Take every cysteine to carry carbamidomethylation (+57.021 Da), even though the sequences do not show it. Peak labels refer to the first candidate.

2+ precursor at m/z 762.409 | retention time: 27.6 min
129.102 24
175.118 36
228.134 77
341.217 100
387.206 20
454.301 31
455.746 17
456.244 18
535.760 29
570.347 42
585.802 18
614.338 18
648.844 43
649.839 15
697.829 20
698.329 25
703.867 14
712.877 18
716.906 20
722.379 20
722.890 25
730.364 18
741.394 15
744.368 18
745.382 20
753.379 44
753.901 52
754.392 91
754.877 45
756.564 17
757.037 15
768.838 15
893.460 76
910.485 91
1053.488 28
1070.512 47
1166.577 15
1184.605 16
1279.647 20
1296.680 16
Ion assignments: 175.118 -> y1 +R; 570.347 -> y5; 910.485 -> y9; 455.746 -> y9++; 1070.512 -> y10 +C; 535.760 -> y10++; 1296.680 -> y12 +LL; 648.844 -> y12++; 712.877 -> y13++ +Q; 228.134 -> b2 +VQ; 341.217 -> b3 +L; 454.301 -> b4 +L; 614.338 -> b5 +C; 893.460 -> y9-NH3; 1053.488 -> y10-NH3; 1166.577 -> y11-NH3; 1279.647 -> y12-NH3; 703.867 -> y13-H2O++; 753.901 -> parent-NH3++; 387.206 -> LLC internal; 456.244 -> y9++ 13C
Interpretation: VQLLCPGGEAPRAR (0.99)
Modifications: only the fixed ones
Chemical formula: C64H110N22O19S
Precursor neutral mass: 1522.803 Da
Order not fixed by the main ion series: P6-E9, A10-A13

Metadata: Conditions of this sample: run type: standard. The method of fragmentation was HCD. No biological sample was used; the peptides were synthesised.